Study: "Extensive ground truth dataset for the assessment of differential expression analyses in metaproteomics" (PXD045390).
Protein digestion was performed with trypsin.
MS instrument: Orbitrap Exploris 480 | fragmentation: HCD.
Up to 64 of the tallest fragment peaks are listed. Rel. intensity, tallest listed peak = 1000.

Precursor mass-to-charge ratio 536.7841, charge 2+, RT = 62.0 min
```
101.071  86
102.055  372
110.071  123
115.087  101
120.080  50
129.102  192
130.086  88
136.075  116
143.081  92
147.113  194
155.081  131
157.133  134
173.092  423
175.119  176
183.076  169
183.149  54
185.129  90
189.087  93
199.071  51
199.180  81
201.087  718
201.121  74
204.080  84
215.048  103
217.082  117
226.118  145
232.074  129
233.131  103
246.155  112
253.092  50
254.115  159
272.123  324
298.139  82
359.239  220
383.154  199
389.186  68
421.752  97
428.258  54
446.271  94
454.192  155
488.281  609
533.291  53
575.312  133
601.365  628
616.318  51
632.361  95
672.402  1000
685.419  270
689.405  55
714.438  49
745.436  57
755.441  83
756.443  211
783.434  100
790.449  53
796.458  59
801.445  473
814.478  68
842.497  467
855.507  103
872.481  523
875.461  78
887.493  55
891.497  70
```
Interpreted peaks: 175.119: y1 | 246.155: y2 | 359.239: y3 | 488.281: y4 | 601.365: y5 | 672.402: y6 | 801.445: y7 | 872.481: y8 | 201.087: b2 | 272.123: b3 | 783.434: y7-H2O | 183.076: b2-H2O | 254.115: b3-H2O | 383.154: b4-H2O | 454.192: b5-H2O | 102.055: a1 | 173.092: a2 | 115.087: internal-AA-CO | 143.081: internal-AA | 157.133: internal-AI-CO | 185.129: internal-AI
ID: EAAEAIELAR
Estimated confidence: possible, 50%
Runners-up: EAAEAIEIAR - possible, 50%